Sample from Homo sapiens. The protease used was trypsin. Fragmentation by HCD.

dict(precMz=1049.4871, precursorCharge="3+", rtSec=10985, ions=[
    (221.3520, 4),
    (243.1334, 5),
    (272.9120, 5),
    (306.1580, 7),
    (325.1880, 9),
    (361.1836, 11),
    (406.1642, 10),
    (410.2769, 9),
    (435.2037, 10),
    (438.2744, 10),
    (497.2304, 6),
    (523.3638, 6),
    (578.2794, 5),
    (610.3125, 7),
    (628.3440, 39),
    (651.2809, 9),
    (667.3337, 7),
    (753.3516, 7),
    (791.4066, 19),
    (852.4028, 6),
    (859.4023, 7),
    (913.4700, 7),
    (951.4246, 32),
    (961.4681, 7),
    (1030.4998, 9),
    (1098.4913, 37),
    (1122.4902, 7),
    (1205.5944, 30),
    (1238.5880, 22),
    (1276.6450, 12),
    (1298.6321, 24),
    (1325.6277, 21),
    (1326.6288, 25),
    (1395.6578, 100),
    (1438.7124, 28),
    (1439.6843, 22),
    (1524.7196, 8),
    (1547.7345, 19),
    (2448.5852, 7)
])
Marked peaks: 306.16 y(2) +MR, 435.20 y(3) +E, 651.28 y(5) +TD, 951.42 y(8) +SNV, 1098.49 y(9) +F, 1395.66 y(12) +PTV, 1524.72 y(13) +Q[Deamidated], 1238.59 y(21) 2+, 243.13 b(2) +LE
Shortlist:
  LEC[Carbamidomethyl]GGGPWGNKGYFVQ[Deamidated]PTVFSNVTDEMR: low, 60%
  LEC[Carbamidomethyl]GGGPWGN[Deamidated]KGYFVQPTVFSNVTDEMR: very low, 25%
Protein: Aldehyde dehydrogenase 1A1 (ALDH1A1, P00352)
Location: 368-395
Measured neutral mass: 3145.439 Da